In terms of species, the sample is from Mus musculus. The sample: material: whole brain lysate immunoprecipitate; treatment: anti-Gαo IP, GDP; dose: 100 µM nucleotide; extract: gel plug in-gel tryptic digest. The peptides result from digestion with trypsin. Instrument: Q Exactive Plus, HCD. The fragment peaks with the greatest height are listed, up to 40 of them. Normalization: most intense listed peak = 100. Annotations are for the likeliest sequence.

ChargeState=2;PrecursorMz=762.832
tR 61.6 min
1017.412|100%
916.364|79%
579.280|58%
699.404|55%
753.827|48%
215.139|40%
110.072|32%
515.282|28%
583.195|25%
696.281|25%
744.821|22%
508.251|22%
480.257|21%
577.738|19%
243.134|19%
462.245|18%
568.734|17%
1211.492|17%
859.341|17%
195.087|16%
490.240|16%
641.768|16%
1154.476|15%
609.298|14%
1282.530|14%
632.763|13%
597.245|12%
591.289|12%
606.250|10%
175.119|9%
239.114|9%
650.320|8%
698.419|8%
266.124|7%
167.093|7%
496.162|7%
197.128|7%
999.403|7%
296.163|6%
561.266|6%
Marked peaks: no assignments
Top hit: unidentified
Observed mass: 1523.649 Da